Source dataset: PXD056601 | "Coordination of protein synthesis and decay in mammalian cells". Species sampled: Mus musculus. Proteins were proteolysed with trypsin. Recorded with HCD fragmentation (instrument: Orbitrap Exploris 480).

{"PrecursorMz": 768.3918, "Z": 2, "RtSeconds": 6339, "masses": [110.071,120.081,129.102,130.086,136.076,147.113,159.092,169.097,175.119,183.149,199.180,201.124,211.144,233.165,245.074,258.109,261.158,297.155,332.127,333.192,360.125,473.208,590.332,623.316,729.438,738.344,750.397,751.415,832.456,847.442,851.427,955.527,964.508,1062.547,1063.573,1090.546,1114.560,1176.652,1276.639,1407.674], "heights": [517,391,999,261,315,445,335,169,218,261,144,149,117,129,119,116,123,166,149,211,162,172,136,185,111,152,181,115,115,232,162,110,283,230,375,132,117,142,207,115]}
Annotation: y1 +K 147.113, y2 +W 333.192, y5 +SGL 590.332, y7 +EI 832.456, y9 +TE 1062.547, y11 +DV 1276.639, y12 +M 1407.674, y1-H2O 129.102, y1-NH3 130.086, immonium W 159.092
Top hit: KMDVTEEISGLWK, confident, 99%
Molecular formula: C68H110N16O22S
Matched intensity: 35%
Backbone bonds with an ion: 7 of 12
Source protein: Proliferation marker protein Ki-67 (Mki67, E9PVX6)